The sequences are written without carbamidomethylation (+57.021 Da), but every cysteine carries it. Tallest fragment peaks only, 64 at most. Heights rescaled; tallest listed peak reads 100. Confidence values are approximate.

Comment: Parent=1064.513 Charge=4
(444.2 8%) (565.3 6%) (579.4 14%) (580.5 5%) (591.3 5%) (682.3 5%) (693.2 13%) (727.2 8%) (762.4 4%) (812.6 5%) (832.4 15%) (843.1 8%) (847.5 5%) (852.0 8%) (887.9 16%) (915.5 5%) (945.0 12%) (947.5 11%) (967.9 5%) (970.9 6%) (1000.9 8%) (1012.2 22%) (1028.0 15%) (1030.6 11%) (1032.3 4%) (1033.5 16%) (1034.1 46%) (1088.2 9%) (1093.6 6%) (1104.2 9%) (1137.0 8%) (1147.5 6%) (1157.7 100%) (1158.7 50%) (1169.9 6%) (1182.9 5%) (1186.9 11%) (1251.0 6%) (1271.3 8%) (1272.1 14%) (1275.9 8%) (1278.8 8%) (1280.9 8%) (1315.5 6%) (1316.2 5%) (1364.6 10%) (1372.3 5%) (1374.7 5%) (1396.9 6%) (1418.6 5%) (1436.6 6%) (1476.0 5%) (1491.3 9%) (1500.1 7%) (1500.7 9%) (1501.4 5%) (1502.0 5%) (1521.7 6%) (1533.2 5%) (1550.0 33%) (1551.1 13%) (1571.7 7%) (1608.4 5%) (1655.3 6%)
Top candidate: EANHLN[Deamidated]GTCICFGQVADGLDVVQEIEQVPIDPSGFPSLK
Certainty: more likely than not, 75%
Lower-ranked matches: EAN[Deamidated]HLNGTCICFGQVADGLDVVQEIEQVPIDPSGFPSLK (less likely, 5%); something else (less likely, 20%)
The peaks do not settle the modification site.
Marked peaks, taking the likeliest candidate: y4 444.2, b5 565.3, y11²⁺ 579.4, y5 591.3, y13²⁺ 693.2, y8 832.4, b15²⁺ 852.0, b17²⁺ 945.0, y9 947.5, b21²⁺ 1137.0, y11 1157.7, y11 isotope 1158.7, b22²⁺ 1186.9, b11 1271.3, b12 1418.6, b27-H2O²⁺ 1491.3, b28²⁺ 1550.0

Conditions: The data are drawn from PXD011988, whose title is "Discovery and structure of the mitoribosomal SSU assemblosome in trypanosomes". organism=Trypanosoma brucei brucei TREU927. Sample conditions: strain: TREU927; material: affinity-purified mitoribosomal small subunit assembly intermediate. The proteins were cleaved with trypsin. Instrument for these spectra: LTQ Orbitrap Elite. Expect fragment mass errors of up to 0.5 m/z.